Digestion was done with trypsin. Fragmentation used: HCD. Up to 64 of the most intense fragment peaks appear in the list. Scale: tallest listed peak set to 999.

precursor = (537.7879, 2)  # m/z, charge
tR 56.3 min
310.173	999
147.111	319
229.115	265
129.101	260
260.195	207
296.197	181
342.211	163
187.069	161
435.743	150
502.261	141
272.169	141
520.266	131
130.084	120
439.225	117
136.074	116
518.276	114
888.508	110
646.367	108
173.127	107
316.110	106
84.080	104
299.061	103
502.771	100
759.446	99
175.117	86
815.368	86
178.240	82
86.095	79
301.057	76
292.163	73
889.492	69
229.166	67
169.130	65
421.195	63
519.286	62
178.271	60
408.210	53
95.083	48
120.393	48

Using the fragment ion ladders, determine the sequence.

A precursor at m/z 537.7879 with charge 2+ means a neutral mass of 1073.561 Da.

Reading the y ions from the C-terminus, with water plus a proton (19.018) as the start:
y1 147.111: +128.093 = K
y2 260.195: +113.084 = L/I
y4 518.276: +258.081 = tentatively E + E
y5 646.367: +128.091 = K
y6 759.446: +113.079 = L/I
Step from the last y ion to MH+: 315.12 = a gap, perhaps E + W

From the N-terminus, the b series, with one proton (1.007) as its origin:
b? 187.069: +186.062 = a gap, perhaps W, or A + D, or E + G
b? 316.110: +129.041 = E
b? 815.368: +499.258 = unidentified residues
Interval from the last b ion to the full peptide (MH+ less H2O): 241.19 = a gap, perhaps K + L/I

Putting the steps together: {186.062}ELK{258.081}LK. This is not a full sequence. L stands for leucine or isoleucine, which have the same mass.

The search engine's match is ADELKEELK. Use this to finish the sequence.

186.062 Da is AD, whose residues add up to 186.064.
258.081 Da is EE, whose residues add up to 258.085.
Total: 1073.560 Da calculated, 1073.561 Da from the precursor.

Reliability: 99%
Fragment ions:
84.080  imm(K-NH3)
86.095  imm(L/I)
129.101  y1-H2O
130.084  y1-NH3
147.111  y1
187.069  b2
260.195  y2
316.110  b3
435.743  y7-H2O++
502.261  y8++
518.276  y4
646.367  y5
759.446  y6
815.368  b7